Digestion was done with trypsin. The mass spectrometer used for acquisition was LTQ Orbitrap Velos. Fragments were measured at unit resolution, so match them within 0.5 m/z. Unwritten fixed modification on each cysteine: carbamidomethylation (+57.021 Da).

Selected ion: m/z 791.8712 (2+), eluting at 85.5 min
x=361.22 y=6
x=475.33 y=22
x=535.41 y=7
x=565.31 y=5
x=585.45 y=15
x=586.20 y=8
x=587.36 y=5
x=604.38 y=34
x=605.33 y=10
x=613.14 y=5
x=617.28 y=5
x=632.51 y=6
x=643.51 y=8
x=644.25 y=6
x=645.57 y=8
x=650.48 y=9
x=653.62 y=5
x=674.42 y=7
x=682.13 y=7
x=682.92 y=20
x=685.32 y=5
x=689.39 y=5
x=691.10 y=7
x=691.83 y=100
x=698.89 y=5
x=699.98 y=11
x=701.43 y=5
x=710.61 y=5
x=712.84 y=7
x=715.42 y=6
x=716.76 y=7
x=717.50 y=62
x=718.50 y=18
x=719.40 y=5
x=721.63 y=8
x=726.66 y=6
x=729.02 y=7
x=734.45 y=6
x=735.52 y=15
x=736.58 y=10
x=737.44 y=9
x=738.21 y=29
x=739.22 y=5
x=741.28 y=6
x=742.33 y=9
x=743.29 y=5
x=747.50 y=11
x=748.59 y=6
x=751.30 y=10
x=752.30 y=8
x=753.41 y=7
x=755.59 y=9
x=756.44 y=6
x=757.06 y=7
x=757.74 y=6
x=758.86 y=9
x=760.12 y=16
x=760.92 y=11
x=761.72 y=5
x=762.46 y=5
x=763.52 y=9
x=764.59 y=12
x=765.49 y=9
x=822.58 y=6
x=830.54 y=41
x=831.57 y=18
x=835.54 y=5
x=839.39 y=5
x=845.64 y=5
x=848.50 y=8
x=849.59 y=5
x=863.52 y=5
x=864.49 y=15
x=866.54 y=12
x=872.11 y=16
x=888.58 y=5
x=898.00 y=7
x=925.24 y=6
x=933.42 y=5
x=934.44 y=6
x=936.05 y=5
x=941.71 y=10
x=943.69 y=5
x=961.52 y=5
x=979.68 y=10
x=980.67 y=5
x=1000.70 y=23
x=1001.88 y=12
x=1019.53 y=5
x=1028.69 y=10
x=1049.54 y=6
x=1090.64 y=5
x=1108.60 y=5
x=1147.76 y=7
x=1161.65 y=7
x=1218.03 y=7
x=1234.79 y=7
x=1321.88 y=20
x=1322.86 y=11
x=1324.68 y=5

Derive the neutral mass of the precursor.
Subtract 1.00728 from the m/z and multiply the result by 2: 1581.728 Da.

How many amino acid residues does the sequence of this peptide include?
Residue count: 13.

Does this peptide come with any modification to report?
Yes, modified as follows: oxidation on M5.

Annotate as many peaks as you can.
mz,ion
361.22,y2 +WR
475.33,y3 +N
604.38,y4 +E
717.50,y5 +L
830.54,y6 +I
943.69,y7 +L
1000.70,y8 +G
1147.76,y9 +M[Oxidation]
1234.79,y10 +S
1321.88,y11 +S
753.41,b7
866.54,b8 +I
979.68,b9 +L
1108.60,b10 +E
565.31,b5-H2O
848.50,b8-H2O
961.52,b9-H2O
1090.64,b10-H2O
605.33,y4 13C
718.50,y5 13C
831.57,y6 13C
849.59,b8-H2O 13C
980.67,b9 13C
1001.88,y8 13C
1322.86,y11 13C

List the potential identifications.
TCSSM[Oxidation]GLILENWR [confident]